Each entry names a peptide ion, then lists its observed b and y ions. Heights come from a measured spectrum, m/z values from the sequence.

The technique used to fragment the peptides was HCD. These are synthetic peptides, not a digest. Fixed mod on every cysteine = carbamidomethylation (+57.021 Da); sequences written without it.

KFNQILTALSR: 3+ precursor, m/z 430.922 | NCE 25
175.119: 80 = y1
223.640: 20 = y4++
259.640: 40 = b4++
262.151: 100 = y2
274.164: 70 = y5++
316.182: 60 = b5++
330.706: 20 = y6++
372.724: 20 = b6++
375.235: 260 = y3
423.248: 90 = b7++
446.272: 320 = y4
518.272: 420 = b4
547.320: 1000 = y5
631.356: 490 = b5
660.404: 290 = y6
744.440: 100 = b6
845.488: 20 = b7
916.525: 30 = b8

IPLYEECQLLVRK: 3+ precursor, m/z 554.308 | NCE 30
147.113: 26 = y1
211.144: 286 = b2
258.187: 26 = y4++
303.214: 117 = y2
314.729: 52 = y5++
402.282: 195 = y3
458.773: 52 = y7++
515.366: 416 = y4
523.295: 78 = y8++
587.816: 156 = y9++
616.334: 39 = b5
628.450: 286 = y5
669.348: 1000 = y10++
725.890: 688 = y11++
745.377: 78 = b6
756.509: 104 = y6
774.416: 935 = y12++
905.407: 39 = b7
916.540: 104 = y7
1033.466: 65 = b8
1045.582: 65 = y8
1174.625: 78 = y9
1337.688: 52 = y10

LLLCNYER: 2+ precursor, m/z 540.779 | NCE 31
175.119: 70 = y1
227.175: 410 = b2
304.162: 30 = y2
340.259: 20 = b3
371.153: 40 = y5++
427.695: 100 = y6++
467.225: 40 = y3
484.237: 20 = y7++
581.268: 210 = y4
741.298: 640 = y5
854.383: 1000 = y6
967.467: 150 = y7

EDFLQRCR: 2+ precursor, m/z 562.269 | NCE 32
175.119: 60 = y1
245.077: 90 = b2
335.150: 50 = y2
366.700: 30 = y5++
392.145: 70 = b3
440.235: 1000 = y6++
497.748: 140 = y7++
619.309: 20 = y4
789.389: 20 = b6
949.420: 20 = b7

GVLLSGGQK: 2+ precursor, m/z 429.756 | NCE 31
147.113: 80 = y1
157.097: 270 = b2
270.181: 240 = b3
275.171: 40 = y2
332.193: 90 = y3
351.711: 10 = y7++
389.214: 200 = y4
476.246: 1000 = y5
589.330: 740 = y6
702.414: 650 = y7

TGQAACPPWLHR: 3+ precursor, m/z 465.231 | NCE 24
159.076: 240 = b2
175.119: 70 = y1
287.135: 170 = b3
312.178: 80 = y2
354.701: 100 = y5++
358.172: 50 = b4
403.227: 1000 = y6++
425.262: 140 = y3
429.209: 50 = b5
483.242: 340 = y7++
518.761: 140 = y8++
554.279: 580 = y9++
589.240: 50 = b6
610.287: 180 = b11++
611.341: 100 = y4
618.309: 150 = y10++
646.819: 230 = y11++
686.293: 10 = b7
708.394: 300 = y5
805.447: 820 = y6
965.477: 120 = y7
1036.515: 50 = y8
1107.552: 20 = y9

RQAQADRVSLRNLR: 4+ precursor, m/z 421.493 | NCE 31
175.119: 750 = y1
242.635: 56 = b4++
285.167: 389 = b2
288.203: 194 = y2
336.219: 28 = y5++
338.181: 56 = b9+++
338.549: 944 = y8+++
356.204: 472 = b3
376.891: 56 = y9+++
379.735: 250 = y6++
400.570: 83 = y10+++
402.246: 278 = y3
413.718: 167 = b7++
427.909: 194 = b11+++
429.269: 500 = y7++
443.257: 56 = y11+++
463.252: 28 = b8++
465.924: 361 = b12+++
466.936: 333 = y12+++
484.263: 250 = b4
503.618: 222 = b13+++
506.768: 222 = b9++
509.622: 1000 = y13+++
555.300: 139 = b5
563.310: 167 = b10++
564.833: 28 = y9++
670.327: 278 = b6
699.900: 56 = y12++
763.929: 28 = y13++

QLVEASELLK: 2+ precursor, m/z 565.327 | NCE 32
147.113: 620 = y1
242.150: 310 = b2
260.197: 260 = y2
341.218: 120 = b3
373.281: 180 = y3
444.755: 60 = y8++
501.298: 70 = y9++
502.324: 80 = y4
589.356: 320 = y5
660.393: 780 = y6
789.435: 1000 = y7
888.504: 960 = y8
983.541: 60 = b9
1001.588: 140 = y9